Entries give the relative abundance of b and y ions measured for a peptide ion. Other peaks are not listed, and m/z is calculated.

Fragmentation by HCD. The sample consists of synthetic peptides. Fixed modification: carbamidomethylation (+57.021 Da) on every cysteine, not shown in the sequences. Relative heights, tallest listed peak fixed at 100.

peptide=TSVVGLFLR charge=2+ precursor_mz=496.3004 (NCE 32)
605.377	100.0 y_5
704.445	91.0 y_6
803.514	34.0 y_7
189.087	26.0 b_2
288.155	15.0 b_3
435.271	10.0 y_3
548.355	9.0 y_4
175.119	8.0 y_1
890.546	7.0 y_8
288.203	2.0 y_2
387.224	2.0 b_4
352.726	1.0 y_6²⁺

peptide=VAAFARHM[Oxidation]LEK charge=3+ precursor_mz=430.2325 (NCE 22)
559.792	100.0 y_9²⁺
595.311	83.0 y_10²⁺
171.113	18.0 b_2
524.274	14.0 y_8²⁺
450.740	4.0 y_7²⁺
242.150	2.0 b_3
571.792	2.0 b_10²⁺
147.113	1.0 y_1

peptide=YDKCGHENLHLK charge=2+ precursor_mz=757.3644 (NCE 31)
618.319	100.0 y_10²⁺
627.770	90.5 b_10²⁺
260.197	52.4 y_2
684.312	52.4 b_11²⁺
1107.536	52.4 y_9
947.506	47.6 y_8
675.833	33.3 y_11²⁺
397.256	23.8 y_3
554.272	23.8 y_9²⁺
567.223	23.8 b_4
1117.473	23.8 b_9
1254.532	23.8 b_10
147.113	19.0 y_1
890.484	19.0 y_7
624.383	14.3 y_5
753.425	14.3 y_6
624.245	9.5 b_5
761.304	9.5 b_6

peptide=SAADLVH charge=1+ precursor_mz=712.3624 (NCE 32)
156.077	100.0 y_1
345.140	59.0 b_4
255.145	43.0 y_2
458.225	41.0 b_5
557.293	13.0 b_6
368.229	11.0 y_3
159.076	9.0 b_2
230.114	8.0 b_3
483.256	7.0 y_4

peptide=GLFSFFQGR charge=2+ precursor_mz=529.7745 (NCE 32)
741.368	100.0 y_6
654.336	60.0 y_5
507.267	55.0 y_4
888.436	47.0 y_7
171.113	22.0 b_2
360.199	18.0 y_3
232.140	10.0 y_2
318.181	8.0 b_3
327.672	5.0 y_5²⁺
175.119	4.0 y_1
405.213	4.0 b_4
444.722	4.0 y_7²⁺